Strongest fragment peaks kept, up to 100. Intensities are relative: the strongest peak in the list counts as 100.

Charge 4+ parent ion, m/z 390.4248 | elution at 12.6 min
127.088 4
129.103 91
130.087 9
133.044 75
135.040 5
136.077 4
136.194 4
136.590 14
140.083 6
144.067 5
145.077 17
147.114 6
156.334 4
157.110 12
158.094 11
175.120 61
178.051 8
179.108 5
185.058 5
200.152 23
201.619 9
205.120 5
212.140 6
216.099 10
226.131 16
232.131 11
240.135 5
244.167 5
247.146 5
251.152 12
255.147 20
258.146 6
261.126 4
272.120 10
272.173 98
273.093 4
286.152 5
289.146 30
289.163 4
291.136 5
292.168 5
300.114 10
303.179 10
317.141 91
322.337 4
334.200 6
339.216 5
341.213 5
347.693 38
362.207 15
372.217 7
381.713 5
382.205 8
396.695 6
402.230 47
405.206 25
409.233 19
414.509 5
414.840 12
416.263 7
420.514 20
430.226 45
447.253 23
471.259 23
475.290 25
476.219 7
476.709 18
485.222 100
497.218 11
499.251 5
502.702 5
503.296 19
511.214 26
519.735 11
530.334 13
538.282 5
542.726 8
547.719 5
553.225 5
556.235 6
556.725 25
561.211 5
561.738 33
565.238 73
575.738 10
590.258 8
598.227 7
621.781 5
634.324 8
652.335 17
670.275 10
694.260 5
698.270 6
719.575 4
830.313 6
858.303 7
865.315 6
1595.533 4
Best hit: RC(cam)LC(cam)C(cam)DREHPR - confident, 99%
Elemental formula: C59H99N25O19S3 | Precursor mass error: -0.7 ppm | Backbone bonds with an ion: 9 of 10 | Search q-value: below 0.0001 | Organism: Trichoplusia ni | Neutral mass: 1557.670 Da | Residues the ladder does not order: R1-C2
Fragment annotation: 175.120: y1, 272.173: y2, 136.590: y2++, 409.233: y3, 205.120: y3++, 538.282: y4, 347.693: y5++, 232.131: y5+++, 405.206: y6++, 485.222: y7++, 565.238: y8++, 621.781: y9++, 317.141: b2, 430.226: b3, 590.258: b4, 865.315: b6, 511.214: b7++, 575.738: b8++, 157.110: y1-H2O, 158.094: y1-NH3, 255.147: y2-NH3, 261.126: y4-NH3++, 396.695: y6-NH3++, 476.219: y7-H2O++, 476.709: y7-NH3++, 556.235: y8-H2O++, 556.725: y8-NH3++, 300.114: b2-NH3, 502.702: b7-NH3++, 289.146: a2, 402.230: a3, 286.152: internal RE, 561.211: internal C(cam)DRE, 133.044: imm. C(cam)

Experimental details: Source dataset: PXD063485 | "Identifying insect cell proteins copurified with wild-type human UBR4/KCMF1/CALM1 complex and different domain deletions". Sample origin: Trichoplusia ni. Recorded for this sample: strain: High Five cells; material: purified recombinant human UBR4/KCMF1/CALM1 complex with copurified insect proteins; extract: HisTrap affinity and size-exclusion purification. Digestion was done with trypsin. The measurements used Orbitrap Exploris 480 as the mass spectrometer and HCD for fragmentation.